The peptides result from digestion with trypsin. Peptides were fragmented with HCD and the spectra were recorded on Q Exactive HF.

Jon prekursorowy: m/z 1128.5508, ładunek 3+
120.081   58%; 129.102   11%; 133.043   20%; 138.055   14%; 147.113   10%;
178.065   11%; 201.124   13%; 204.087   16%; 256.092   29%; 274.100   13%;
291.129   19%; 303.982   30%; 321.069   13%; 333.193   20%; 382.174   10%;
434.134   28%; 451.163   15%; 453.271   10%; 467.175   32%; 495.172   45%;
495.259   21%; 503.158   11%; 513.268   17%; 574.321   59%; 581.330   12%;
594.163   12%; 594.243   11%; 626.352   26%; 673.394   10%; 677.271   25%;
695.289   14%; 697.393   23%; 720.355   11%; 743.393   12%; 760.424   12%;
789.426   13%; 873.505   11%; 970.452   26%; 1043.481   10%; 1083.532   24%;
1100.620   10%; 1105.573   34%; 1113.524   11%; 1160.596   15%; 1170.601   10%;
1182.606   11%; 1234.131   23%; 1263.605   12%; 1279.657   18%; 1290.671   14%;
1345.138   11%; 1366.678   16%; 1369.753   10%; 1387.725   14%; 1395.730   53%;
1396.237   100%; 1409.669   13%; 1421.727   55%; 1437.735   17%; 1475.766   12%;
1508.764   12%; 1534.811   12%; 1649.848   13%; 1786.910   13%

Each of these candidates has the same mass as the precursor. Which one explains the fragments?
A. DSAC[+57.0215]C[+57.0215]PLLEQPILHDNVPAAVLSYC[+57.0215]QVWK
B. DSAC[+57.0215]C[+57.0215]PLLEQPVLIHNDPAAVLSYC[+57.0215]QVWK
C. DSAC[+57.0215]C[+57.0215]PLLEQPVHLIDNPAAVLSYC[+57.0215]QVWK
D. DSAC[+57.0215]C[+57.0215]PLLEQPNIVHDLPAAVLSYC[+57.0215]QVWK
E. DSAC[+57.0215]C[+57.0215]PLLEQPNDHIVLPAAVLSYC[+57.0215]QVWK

D. Matches among the b and y ions: 15 for A, 15 for B, 15 for C, 18 for D and 16 for E.

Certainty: 0.99
Peak labels:
129.102 y1-H2O
133.043 imm. C(cam)
147.113 y1
256.092 b3-H2O
274.100 b3
333.193 y2
434.134 b4
453.271 PLLE internal
581.330 PLLEQ internal
594.163 b5
720.355 y5
970.452 y7
1083.532 y8
1105.573 y19^2
1160.596 y20-H2O^2
1182.606 y9
1234.131 y21^2
1290.671 y22^2
1395.730 y24^2
1396.237 y24^2 iso1
1421.727 y12
1475.766 y25^2
1534.811 y13
1649.848 y14
1786.910 y15